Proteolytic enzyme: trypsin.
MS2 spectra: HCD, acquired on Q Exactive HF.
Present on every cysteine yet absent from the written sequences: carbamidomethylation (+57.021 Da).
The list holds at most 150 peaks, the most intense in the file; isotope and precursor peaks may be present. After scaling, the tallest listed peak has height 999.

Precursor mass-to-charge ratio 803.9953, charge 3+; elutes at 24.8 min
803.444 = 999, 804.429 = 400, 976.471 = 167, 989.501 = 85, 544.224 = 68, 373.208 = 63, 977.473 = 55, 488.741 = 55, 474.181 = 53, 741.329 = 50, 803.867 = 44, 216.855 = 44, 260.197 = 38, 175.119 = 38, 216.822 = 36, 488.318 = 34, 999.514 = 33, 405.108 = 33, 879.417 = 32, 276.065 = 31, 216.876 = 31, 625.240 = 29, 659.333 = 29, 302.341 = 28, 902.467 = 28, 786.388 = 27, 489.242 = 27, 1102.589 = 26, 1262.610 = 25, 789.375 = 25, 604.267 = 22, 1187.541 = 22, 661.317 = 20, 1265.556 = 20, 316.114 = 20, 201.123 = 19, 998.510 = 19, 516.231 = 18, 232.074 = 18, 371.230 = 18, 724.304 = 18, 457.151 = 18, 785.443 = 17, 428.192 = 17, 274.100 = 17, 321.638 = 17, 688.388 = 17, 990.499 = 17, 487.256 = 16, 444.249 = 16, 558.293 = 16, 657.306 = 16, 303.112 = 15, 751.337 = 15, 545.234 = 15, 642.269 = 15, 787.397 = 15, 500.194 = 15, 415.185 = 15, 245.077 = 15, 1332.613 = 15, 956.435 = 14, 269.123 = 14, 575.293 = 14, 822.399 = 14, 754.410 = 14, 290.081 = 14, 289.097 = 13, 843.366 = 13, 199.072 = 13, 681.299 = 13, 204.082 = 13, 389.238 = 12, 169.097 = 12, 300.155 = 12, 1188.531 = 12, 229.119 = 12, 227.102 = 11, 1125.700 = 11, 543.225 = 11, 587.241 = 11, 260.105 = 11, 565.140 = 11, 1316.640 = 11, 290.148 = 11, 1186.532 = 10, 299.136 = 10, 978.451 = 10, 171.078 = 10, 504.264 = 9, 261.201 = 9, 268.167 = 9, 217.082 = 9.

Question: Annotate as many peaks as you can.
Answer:
- 373.208: y3
- 487.256: y4
- 558.293: y5
- 659.333: y6
- 822.399: y7
- 879.417: y8
- 976.471: y9
- 488.741: y9(2+)
- 1265.556: y11
- 232.074: b2
- 303.112: b3
- 474.181: b5
- 642.269: b7
- 741.329: b8
- 457.151: b5-NH3
- 625.240: b7-NH3
- 724.304: b8-NH3
- 204.082: a2
- 268.167: int. PAV
- 269.123: int. GNP
- 405.108: int. CDE
- 543.225: int. PAVCD
- 565.140: int. CDEC
- 489.242: y9(2+) M+1
- 977.473: y9 M+1

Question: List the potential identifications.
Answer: CAAGNPAVCDECEPGYTANPEK
Reliability: confident

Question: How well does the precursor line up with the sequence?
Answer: Error -1.3 ppm vs. calculated m/z 803.9963.

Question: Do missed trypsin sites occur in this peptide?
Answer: No.

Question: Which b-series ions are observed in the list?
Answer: b2, b3, b5, b7 and b8.

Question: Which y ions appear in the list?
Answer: y3, y4, y5, y6, y7, y8, y9 and y11.